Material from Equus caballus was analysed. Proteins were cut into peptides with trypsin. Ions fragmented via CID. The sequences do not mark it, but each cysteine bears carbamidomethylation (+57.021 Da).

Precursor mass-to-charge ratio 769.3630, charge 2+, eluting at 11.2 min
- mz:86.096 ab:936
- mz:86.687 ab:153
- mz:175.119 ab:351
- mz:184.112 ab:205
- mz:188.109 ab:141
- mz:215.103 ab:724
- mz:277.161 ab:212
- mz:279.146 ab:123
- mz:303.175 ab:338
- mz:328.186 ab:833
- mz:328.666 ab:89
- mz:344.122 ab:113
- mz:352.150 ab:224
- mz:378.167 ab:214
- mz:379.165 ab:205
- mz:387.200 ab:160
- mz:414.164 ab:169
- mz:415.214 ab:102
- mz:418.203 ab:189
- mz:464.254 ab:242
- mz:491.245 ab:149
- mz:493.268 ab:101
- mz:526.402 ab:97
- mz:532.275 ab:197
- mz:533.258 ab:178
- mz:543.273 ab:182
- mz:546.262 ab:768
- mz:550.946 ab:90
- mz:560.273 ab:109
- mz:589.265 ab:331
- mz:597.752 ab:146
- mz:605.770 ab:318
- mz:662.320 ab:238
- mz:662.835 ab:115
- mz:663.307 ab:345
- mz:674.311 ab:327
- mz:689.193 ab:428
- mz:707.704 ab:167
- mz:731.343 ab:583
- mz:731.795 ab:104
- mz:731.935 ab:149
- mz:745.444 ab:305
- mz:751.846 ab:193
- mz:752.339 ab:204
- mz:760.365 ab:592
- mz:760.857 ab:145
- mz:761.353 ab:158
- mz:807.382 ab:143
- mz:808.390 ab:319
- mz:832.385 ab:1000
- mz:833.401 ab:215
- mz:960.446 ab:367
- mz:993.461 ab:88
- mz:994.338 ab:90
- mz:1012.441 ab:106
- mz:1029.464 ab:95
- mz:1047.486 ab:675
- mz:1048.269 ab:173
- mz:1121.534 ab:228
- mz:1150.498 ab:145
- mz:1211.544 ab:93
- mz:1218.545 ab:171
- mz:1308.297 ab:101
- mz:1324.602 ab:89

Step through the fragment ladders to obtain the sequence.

Neutral precursor mass: 1536.711 Da, from m/z 769.3630 at charge 2+.

Starting from water plus a proton (19.018), the y series reads from the C-terminus:
y1 175.119: +156.101 = R
y2 303.175: +128.056 = Q
y3 418.203: +115.028 = D
y4 546.262: +128.059 = Q
y5 674.311: +128.049 = Q
y6 731.343: +57.032 = G
y7 832.385: +101.042 = T
y8 960.446: +128.061 = Q
y9 1047.486: +87.040 = S
Between the last y ion and the whole peptide (MH+): 490.23 = residues not identified by this step

In the b series, reading runs from the N-terminus and begins at a proton (1.007):
b2 215.103: +214.096 = possibly D + V
b3 328.186: +113.083 = L/I
b4 491.245: +163.059 = Y
b(n) 807.382: +316.137 = possibly C(+57.02) + R

What the steps support is <gap 214.096>LYSQTGQQDQR; they leave the rest open. Any L could be I.

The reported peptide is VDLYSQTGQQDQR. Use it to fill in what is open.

The gap of 214.096 is VD, calculated 214.095.
Calculated mass 1536.717 Da; observed 1536.711 Da.

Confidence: 99%
Ions assigned:
175.119 → y1+
303.175 → y2+
418.203 → y3+
546.262 → y4+
674.311 → y5+
731.343 → y6+
832.385 → y7+
960.446 → y8+
1047.486 → y9+
605.770 → y10++
662.320 → y11++
215.103 → b2+
328.186 → b3+
491.245 → b4+
807.382 → b7+
1029.464 → y9-H2O+
560.273 → b5-H2O+
1218.545 → b11-NH3+
760.365 → prec-H2O++
760.857 → prec-NH3++
86.096 → Imm-L/I
761.353 → prec-NH3++ isotope